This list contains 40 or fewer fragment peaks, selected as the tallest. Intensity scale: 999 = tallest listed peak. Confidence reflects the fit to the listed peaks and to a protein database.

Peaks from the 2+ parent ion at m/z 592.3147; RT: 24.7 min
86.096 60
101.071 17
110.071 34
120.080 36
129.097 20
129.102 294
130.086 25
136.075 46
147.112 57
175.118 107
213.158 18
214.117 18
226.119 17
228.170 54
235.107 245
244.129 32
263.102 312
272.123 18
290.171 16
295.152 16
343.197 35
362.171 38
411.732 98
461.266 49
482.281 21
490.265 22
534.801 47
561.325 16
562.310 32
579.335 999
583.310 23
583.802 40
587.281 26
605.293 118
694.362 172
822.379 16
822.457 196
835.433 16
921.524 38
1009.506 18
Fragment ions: [(175.118, "y1 +R"), (482.281, "y4 +GLH"), (579.335, "y5 +P"), (290.171, "y5(2+)"), (694.362, "y6 +D"), (822.457, "y7 +K"), (411.732, "y7(2+)"), (921.524, "y8 +V"), (461.266, "y8(2+)"), (534.801, "y9(2+) +F"), (263.102, "b2 +DF"), (362.171, "b3 +V"), (490.265, "b4 +K"), (605.293, "b5 +D"), (1009.506, "b9"), (295.152, "y2-NH3"), (562.310, "y5-NH3"), (587.281, "b5-H2O"), (235.107, "a2"), (583.310, "precursor-H2O(2+)"), (583.802, "precursor-NH3(2+)"), (228.170, "int VK"), (244.129, "int KD"), (343.197, "int VKD"), (86.096, "immonium L/I"), (110.071, "immonium H"), (120.080, "immonium F")]
Rank 1: DFVKDPGLHR - 99%
Modified residues: none | Monoisotopic mass: 1182.6146 Da | Precursor mass error: +0.2 ppm | Matched intensity: 83% | Bonds covered: 7 of 9 | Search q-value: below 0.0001 | Observed mass: 1182.615 Da | Order not fixed by the main ion series: G7-H9

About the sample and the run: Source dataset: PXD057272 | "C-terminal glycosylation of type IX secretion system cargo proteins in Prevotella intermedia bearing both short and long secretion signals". Organism of origin: Prevotella intermedia ATCC 25611 = DSM 20706. Digestion: trypsin. The instrument used was Orbitrap Fusion Lumos.